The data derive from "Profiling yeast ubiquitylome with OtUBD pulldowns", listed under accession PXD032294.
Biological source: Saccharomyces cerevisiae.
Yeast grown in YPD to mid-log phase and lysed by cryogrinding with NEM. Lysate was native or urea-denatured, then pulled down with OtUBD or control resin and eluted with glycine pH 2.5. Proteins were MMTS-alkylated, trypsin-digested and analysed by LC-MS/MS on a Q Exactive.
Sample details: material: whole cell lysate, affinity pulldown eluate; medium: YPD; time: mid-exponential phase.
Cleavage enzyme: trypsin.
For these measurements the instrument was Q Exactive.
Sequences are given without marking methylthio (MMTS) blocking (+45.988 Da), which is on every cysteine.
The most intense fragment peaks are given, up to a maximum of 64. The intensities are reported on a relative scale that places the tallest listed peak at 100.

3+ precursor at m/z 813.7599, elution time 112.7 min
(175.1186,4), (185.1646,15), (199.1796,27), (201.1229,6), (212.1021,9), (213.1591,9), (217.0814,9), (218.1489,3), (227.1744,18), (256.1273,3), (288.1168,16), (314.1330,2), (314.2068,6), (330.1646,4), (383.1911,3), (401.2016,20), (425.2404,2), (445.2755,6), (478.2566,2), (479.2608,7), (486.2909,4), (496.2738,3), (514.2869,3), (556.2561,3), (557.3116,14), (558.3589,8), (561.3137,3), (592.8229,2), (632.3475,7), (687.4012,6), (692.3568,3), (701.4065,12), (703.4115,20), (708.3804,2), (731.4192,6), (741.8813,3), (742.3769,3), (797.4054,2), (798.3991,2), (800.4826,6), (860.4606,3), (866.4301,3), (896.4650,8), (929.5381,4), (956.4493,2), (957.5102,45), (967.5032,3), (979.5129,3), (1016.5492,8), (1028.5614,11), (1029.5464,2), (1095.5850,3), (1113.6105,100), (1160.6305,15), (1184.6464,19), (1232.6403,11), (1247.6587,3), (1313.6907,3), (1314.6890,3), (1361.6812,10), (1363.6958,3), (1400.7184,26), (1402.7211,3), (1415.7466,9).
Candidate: VLEKEKDHVEGFAPEVAWVTR, probability 0.99
Matched intensity: 23%
Backbone bonds with an ion: 10 of 20
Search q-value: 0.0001
Measured neutral mass: 2438.258 Da
What each peak is: 175.1186 [y1 +R], 561.3137 [y4 +WVT], 632.3475 [y5 +A], 731.4192 [y6 +V], 860.4606 [y7 +E], 957.5102 [y8 +P], 479.2608 [y8^2+], 1232.6403 [y11 +GFA], 1361.6812 [y12 +E], 213.1591 [b2 +VL], 979.5129 [b8], 741.8813 [b13^2+], 185.1646 [a2], 314.2068 [a3], 742.3769 [b13^2+ isotope]